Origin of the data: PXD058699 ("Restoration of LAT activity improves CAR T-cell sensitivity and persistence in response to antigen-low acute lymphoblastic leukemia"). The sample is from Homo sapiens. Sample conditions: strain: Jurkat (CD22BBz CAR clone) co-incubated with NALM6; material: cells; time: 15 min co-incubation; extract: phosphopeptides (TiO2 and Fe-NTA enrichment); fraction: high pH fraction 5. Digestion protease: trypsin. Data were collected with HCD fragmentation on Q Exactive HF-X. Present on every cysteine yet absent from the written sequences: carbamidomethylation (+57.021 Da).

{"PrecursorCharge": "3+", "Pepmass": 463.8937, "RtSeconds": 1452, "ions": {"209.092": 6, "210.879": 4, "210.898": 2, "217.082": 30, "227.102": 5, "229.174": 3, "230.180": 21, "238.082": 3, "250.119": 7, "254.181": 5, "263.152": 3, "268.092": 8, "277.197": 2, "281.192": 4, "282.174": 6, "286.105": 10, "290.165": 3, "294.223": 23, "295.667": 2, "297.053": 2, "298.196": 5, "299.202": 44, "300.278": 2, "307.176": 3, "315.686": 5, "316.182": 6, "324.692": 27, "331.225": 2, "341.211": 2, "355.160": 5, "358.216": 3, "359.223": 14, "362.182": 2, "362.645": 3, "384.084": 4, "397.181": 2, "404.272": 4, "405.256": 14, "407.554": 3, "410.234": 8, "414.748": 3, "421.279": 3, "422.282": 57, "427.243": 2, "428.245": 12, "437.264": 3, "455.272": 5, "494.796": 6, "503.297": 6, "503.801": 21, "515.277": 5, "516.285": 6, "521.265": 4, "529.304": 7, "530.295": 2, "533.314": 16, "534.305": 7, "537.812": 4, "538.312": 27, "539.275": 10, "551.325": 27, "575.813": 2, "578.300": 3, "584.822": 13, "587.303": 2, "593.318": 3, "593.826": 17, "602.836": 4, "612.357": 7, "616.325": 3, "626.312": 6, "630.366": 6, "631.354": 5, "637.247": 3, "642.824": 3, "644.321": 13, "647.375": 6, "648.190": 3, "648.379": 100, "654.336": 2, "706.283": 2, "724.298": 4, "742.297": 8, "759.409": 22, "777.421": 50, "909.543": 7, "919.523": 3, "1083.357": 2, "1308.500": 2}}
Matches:
#1 SES(ph)PK(+4)EPEQLR(+6) [99%]
Modified residues: phosphorylation on S3, a SILAC label on K5 and a heavy SILAC label on R11; Calculated monoisotopic mass: 1388.6582 Da; Mass error: +0.8 ppm; Explained intensity: 67%; Cleavages seen: 8 of 10; Residues the ladder does not order: S1-E2, L10-R11
Annotated peaks: 294.22 = y2, 422.28 = y3, 551.33 = y4, 648.38 = y5, 324.69 = y5++, 777.42 = y6, 909.54 = y7, 455.27 = y7++, 503.80 = y8++, 587.30 = y9++, 217.08 = b2, 384.08 = b3, 742.30 = b6, 277.20 = y2-NH3, 404.27 = y3-H2O, 405.26 = y3-NH3, 533.31 = y4-H2O, 630.37 = y5-H2O, 631.35 = y5-NH3, 315.69 = y5-H2O++, 316.18 = y5-NH3++, 759.41 = y6-H2O, 494.80 = y8-H2O++, 538.31 = y9-H3PO4++, 578.30 = y9-H2O++, 602.84 = y10-H3PO4++, 286.11 = b3-H3PO4, 515.28 = b5-H3PO4, 644.32 = b6-H3PO4, 362.65 = b6-H2O++, 209.09 = internal-EP-H2O, 227.10 = internal-EP, 230.18 = internal-PK(+4), 341.21 = internal-PK(+4)E-H2O, 355.16 = internal-PEQ, 359.22 = internal-PK(+4)E, 397.18 = internal-S(ph)PK(+4)